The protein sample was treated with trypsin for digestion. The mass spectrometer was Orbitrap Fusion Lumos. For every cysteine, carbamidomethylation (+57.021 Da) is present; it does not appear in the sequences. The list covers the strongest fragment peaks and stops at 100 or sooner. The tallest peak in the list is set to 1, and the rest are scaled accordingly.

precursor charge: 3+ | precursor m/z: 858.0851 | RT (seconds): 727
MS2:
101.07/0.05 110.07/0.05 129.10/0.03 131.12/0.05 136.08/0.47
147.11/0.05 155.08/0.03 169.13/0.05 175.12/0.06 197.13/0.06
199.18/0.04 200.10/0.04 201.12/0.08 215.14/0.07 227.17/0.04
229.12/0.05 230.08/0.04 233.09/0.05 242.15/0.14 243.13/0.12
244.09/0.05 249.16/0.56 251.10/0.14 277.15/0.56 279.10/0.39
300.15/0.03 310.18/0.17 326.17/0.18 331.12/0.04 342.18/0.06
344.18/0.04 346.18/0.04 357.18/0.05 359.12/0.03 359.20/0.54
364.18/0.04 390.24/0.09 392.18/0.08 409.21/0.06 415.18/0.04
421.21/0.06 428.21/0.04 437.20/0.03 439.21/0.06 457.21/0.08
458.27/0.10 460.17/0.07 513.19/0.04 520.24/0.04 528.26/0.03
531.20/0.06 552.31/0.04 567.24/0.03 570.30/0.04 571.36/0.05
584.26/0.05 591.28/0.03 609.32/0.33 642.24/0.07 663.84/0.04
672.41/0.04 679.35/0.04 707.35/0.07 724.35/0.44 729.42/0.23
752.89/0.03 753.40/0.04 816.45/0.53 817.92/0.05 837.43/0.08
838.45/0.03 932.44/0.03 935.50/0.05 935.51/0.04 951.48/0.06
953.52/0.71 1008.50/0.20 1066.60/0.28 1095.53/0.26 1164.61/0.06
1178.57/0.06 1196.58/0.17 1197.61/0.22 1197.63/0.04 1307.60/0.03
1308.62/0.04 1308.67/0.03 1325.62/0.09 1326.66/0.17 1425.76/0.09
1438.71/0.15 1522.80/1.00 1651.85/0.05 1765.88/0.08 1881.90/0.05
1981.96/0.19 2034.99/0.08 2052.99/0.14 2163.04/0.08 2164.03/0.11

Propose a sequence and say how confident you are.
1) YDIQATDNEPVEMLHSGTLVPSR | 99%

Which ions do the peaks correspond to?
175.12 is y1, 359.20 is y3, 458.27 is y4, 571.36 is y5, 672.41 is y6, 729.42 is y7, 816.45 is y8, 953.52 is y9, 1066.60 is y10, 1197.63 is y11, 663.84 is y12^2, 1425.76 is y13, 1522.80 is y14, 1651.85 is y15, 1765.88 is y16, 1981.96 is y18, 2052.99 is y19, 279.10 is b2, 392.18 is b3, 520.24 is b4, 591.28 is b5, 342.18 is y3-NH3, 935.51 is y9-H2O, 1308.67 is y12-H2O, 752.89 is y14-H2O^2, 817.92 is y15-NH3^2, 932.44 is y17-NH3^2, 2034.99 is y19-H2O, 2163.04 is y20-H2O, 2164.03 is y20-NH3, 1196.58 is y22-NH3^2, 251.10 is a2, 364.18 is a3, 169.13 is int(PV-CO), 197.13 is int(PV), 200.10 is int(QA), 201.12 is int(DI-CO), 215.14 is int(TL), 229.12 is int(DI), 230.08 is int(DN), 242.15 is int(IQ), 244.09 is int(NE), 326.17 is int(EPV), 331.12 is int(TDN), 357.18 is int(DIQ), 359.12 is int(DNE), 428.21 is int(DIQA), 457.21 is int(PVEM), 460.17 is int(TDNE), 101.07 is immonium Q, 110.07 is immonium H, 136.08 is immonium Y

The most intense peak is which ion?
m/z 1522.80: y14, the last 14 residues (PVEMLHSGTLVPSR), charge 1+.